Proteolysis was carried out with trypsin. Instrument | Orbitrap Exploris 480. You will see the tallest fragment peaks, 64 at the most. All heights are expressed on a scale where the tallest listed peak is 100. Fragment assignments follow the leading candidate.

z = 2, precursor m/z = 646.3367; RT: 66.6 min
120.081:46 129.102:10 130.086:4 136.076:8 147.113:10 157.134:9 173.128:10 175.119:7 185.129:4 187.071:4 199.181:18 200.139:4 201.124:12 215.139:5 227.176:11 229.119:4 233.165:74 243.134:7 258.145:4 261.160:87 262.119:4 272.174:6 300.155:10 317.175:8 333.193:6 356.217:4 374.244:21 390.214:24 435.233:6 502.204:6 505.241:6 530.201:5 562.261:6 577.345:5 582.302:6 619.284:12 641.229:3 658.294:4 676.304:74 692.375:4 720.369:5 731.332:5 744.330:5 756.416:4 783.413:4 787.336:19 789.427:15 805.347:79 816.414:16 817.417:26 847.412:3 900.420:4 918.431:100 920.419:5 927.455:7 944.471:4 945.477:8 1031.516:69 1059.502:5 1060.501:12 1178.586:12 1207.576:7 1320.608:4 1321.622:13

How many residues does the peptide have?
The peptide has 12 residues.

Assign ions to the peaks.
120.08 immonium F; 129.10 y1-H2O; 130.09 y1-NH3; 147.11 y1; 187.07 internal EG; 199.18 internal IL-CO; 215.14 internal LE-CO; 227.18 internal IL; 233.17 a2; 243.13 internal LE; 261.16 b2; 300.16 internal LEG; 333.19 y2; 356.22 internal ILE; 374.24 b3; 390.21 y3; 505.24 y4; 562.26 y5; 619.28 y6; 658.29 y7-H2O; 676.30 y7; 787.34 y8-H2O; 805.35 y8; 900.42 y9-H2O; 918.43 y9; 1031.52 y10; 1178.59 y11

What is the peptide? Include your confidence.
LFILEGGGDGWK - very high